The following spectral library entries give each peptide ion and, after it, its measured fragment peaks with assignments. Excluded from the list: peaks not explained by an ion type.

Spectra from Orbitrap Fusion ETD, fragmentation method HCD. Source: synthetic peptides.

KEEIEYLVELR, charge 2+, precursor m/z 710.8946
136.0761 201 immonium Y
175.1201 502 y1
240.1363 308 b2-H2O
258.1459 179 b2
288.2047 413 y2
342.2035 748 internal LVE
369.1799 162 b3-H2O
387.1905 168 b3
417.2482 167 y3
472.2799 132 a4
500.2723 152 b4
516.3214 219 y4
519.2911 184 internal IEYL
629.4102 282 y5
702.3734 292 prec-NH3++
792.4687 658 y6
921.5110 999 y7
1034.5957 618 y8
1145.6299 130 y9-H2O
1163.6414 969 y9
1292.6865 831 y10
1293.6704 205 y10 iso1
Est. probability: 99%

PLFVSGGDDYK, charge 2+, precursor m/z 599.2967
120.0817 233 immonium F
129.1031 292 y1-H2O
130.0870 95 y1-NH3
136.0768 154 immonium Y
147.1139 223 y1
183.1504 999 a2
211.1454 817 b2
233.1670 37 internal LF-CO
261.1611 43 internal LF
310.1776 323 y2
358.2145 400 b3
425.2072 83 y3
429.2893 78 a4
457.2782 40 b4
654.2785 212 y6
723.3002 40 y7-H2O
741.3082 674 y7
840.3805 418 y8
888.4224 35 b9
987.4485 751 y9
1100.5358 216 y10
Est. probability: 99%